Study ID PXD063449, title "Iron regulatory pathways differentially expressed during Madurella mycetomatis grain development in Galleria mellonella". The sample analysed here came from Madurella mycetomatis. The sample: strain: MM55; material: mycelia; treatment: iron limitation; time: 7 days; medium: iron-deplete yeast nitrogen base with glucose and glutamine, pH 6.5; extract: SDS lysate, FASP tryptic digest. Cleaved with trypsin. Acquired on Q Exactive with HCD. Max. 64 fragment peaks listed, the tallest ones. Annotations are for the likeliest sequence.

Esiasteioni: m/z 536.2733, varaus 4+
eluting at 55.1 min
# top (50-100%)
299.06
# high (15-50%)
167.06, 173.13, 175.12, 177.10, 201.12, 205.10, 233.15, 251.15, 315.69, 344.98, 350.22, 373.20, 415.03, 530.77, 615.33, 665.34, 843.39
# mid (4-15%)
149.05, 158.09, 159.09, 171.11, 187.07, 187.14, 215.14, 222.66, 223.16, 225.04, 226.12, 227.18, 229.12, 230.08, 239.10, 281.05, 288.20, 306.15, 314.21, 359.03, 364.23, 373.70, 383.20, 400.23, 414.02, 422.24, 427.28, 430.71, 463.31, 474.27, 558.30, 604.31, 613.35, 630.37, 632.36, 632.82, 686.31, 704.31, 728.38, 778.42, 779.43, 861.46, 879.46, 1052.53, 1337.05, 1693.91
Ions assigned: 158.09 = y1-NH3, 159.09 = immonium W, 175.12 = y1, 222.66 = y3^2+, 315.69 = y5^2+, 350.22 = b3, 364.23 = int LHI, 373.20 = y6^2+, 373.70 = b6-NH3^2+, 427.28 = y3-NH3, 430.71 = y7^2+, 463.31 = b4, 530.77 = y9^2+, 604.31 = y10^2+, 613.35 = y5-NH3, 630.37 = y5, 632.82 = y11^2+, 728.38 = y6-NH3, 843.39 = y7-NH3
Proposed peptide: VLHIWNDGFSIDDGELRR
Reliability: 99%
Next best: nothing close
Formula: C95H144N28O29
Calculated mass: 2141.0654 Da
Taxon: Madurella mycetomatis
Residues the ladder does not order: V1-H3, W5-D7, S10-I11, G14-E15, L16-R17